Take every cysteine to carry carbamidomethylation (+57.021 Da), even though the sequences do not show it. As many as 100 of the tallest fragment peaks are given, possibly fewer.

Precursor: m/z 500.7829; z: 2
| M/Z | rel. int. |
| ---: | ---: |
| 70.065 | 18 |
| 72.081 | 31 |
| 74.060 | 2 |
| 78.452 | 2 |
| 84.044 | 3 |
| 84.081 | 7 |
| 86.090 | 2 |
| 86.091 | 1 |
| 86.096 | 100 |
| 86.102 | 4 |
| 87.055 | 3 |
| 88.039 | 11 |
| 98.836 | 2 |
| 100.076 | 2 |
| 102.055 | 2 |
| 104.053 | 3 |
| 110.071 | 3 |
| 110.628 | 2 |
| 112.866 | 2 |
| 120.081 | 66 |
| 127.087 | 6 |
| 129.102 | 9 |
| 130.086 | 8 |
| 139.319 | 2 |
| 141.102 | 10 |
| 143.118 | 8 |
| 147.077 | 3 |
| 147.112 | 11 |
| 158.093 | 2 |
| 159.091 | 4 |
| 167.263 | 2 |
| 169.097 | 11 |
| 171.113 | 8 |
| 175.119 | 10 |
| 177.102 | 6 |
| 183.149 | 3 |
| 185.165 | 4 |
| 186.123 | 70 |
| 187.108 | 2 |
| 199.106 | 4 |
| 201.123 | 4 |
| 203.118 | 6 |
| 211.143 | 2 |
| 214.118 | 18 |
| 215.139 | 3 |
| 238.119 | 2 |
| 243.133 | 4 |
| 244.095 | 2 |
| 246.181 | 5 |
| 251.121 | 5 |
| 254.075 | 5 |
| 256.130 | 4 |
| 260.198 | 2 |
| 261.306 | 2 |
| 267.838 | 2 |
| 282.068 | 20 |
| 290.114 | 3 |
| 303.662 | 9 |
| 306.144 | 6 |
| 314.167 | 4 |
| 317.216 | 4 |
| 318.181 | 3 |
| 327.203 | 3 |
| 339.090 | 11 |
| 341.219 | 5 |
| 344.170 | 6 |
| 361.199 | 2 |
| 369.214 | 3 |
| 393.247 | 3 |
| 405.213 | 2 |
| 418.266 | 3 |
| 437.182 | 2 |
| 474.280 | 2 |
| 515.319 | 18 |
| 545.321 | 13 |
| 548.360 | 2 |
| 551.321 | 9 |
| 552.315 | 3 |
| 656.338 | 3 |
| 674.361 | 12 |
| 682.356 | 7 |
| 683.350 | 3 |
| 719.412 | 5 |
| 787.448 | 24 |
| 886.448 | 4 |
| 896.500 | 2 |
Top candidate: NVLEALWR
Confidence: secure
Next best: none
Modifications: none; Formula: C46H73N13O12; Calculated mass: 999.5502 Da; Precursor mass error: +1.1 ppm; Intensity explained: 44%; Backbone bonds with an ion: 6 of 7; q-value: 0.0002; Measured neutral mass: 999.551 Da; Order taken from the database: N1-V2
Labelled peaks: 86.096 -> L/I immonium, 186.123 -> a2, 72.081 -> V immonium, 787.448 -> y6, 214.118 -> b2, 545.321 -> y4, 674.361 -> y5, 175.119 -> y1, 344.170 -> y2-NH3, 243.133 -> LE internal, 159.091 -> W immonium, 215.139 -> LE-CO internal, 327.203 -> b3, 84.044 -> E-H2O immonium, 87.055 -> a1, 474.280 -> y3, 102.055 -> E immonium, 361.199 -> y2, 158.093 -> y1-NH3

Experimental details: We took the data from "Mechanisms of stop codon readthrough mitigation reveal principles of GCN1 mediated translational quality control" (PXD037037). Organisms in this study: Caenorhabditis elegans and Homo sapiens. enzyme=trypsin. Instrument used: Q Exactive HF. Fragmentation used: HCD.